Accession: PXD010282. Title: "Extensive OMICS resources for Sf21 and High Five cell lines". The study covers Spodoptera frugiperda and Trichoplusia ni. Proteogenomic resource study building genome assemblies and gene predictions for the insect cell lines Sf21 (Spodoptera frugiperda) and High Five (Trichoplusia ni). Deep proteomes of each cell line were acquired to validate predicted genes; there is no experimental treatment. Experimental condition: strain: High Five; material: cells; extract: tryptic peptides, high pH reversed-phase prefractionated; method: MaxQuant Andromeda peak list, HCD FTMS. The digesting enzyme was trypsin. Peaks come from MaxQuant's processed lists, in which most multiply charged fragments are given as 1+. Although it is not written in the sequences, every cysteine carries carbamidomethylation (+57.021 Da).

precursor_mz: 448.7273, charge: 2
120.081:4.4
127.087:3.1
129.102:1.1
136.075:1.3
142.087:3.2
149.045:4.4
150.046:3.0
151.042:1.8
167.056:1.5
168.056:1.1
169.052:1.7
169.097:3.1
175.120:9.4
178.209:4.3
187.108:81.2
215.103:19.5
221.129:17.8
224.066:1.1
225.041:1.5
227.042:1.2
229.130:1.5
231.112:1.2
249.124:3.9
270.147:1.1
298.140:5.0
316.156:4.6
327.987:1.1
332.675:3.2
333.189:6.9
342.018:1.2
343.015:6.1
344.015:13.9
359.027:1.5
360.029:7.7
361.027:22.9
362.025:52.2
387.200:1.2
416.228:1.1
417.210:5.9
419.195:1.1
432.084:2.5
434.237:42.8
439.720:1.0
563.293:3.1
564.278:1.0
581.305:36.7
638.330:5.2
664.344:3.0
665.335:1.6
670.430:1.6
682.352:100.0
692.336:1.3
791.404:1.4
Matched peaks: 175.120 = y1 | 333.189 = y3 | 434.237 = y4 | 581.305 = y5 | 682.352 = y6 | 215.103 = b2 | 229.130 = y2-NH3 | 416.228 = y4-H2O | 417.210 = y4-NH3 | 563.293 = y5-H2O | 564.278 = y5-NH3 | 664.344 = y6-H2O | 332.675 = y6-H2O++ | 298.140 = b3-H2O | 187.108 = a2 | 439.720 = parent-H2O++ | 221.129 = int(TF-CO) | 231.112 = int(TF-H2O) | 249.124 = int(TF) | 120.081 = Imm-F
Call: DVTFTSAR (0.99)
Modified residues: none
Elemental formula: C38H61N11O14
Theoretical neutral mass: 895.4399 Da
Error: +0.1 ppm
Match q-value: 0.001
Measured neutral mass: 895.440 Da
Order not fixed by the main ion series: D1-V2, S6-A7